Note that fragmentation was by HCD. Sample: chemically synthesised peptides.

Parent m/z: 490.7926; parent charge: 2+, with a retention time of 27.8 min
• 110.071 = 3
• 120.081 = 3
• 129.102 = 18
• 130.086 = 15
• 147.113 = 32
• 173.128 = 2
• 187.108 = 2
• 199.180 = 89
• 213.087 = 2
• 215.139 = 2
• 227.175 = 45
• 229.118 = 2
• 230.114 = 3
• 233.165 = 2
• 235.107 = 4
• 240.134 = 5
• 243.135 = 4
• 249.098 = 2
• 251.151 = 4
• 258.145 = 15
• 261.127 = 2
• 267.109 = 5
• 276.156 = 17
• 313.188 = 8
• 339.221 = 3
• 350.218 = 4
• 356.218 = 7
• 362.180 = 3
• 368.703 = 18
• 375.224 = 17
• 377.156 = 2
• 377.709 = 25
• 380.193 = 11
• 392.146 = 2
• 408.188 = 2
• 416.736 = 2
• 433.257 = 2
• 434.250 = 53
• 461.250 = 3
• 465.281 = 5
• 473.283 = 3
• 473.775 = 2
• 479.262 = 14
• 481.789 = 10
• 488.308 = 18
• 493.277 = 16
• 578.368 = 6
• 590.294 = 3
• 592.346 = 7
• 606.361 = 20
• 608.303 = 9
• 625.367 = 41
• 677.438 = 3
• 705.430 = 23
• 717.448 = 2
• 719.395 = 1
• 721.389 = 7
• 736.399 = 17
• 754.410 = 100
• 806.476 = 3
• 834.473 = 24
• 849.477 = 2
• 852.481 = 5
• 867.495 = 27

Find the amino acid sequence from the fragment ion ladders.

Precursor record: m/z 490.7926 | charge 2+ | neutral mass 979.571 Da.

y series from the C-terminal end, starting value H2O + H+ (19.018):
y1 147.113: +128.095 = K
y2 276.156: +129.043 = E
y3 375.224: +99.068 = V
y4 488.308: +113.084 = L/I
y5 625.367: +137.059 = H
y6 754.410: +129.043 = E
y7 867.495: +113.085 = L/I
The whole peptide (MH+) lies 113.08 above the last y ion, matching L/I

Reading the b ions from the N-terminus, with a proton (1.007) as the start:
b2 227.175: +226.168 = tentatively L/I + L/I
b3 356.218: +129.043 = E
b4 493.277: +137.059 = H
b5 606.361: +113.084 = L/I
b6 705.430: +99.069 = V
b7 834.473: +129.043 = E
Subtract the last b ion from the whole peptide (MH+, less water): 128.09 = K

The match is LLEHLVEK (calculated mass 979.570 Da). The ladders do not distinguish L from I.

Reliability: 99%
Ions assigned:
* 147.113 = y1
* 276.156 = y2
* 375.224 = y3
* 488.308 = y4
* 625.367 = y5
* 313.188 = y5++
* 754.410 = y6
* 377.709 = y6++
* 867.495 = y7
* 434.250 = y7++
* 227.175 = b2
* 356.218 = b3
* 493.277 = b4
* 606.361 = b5
* 705.430 = b6
* 834.473 = b7
* 129.102 = y1-H2O
* 130.086 = y1-NH3
* 258.145 = y2-H2O
* 736.399 = y6-H2O
* 368.703 = y6-H2O++
* 849.477 = y7-H2O
* 199.180 = a2
* 465.281 = a4
* 578.368 = a5
* 677.438 = a6
* 806.476 = a7
* 481.789 = precursor-H2O++
* 215.139 = internal LE-CO
* 229.118 = internal VE
* 243.135 = internal LE
* 249.098 = internal EH-H2O
* 251.151 = internal HL
* 267.109 = internal EH
* 350.218 = internal HLV
* 362.180 = internal LEH-H2O
* 380.193 = internal LEH
* 479.262 = internal EHLV
* 110.071 = immonium H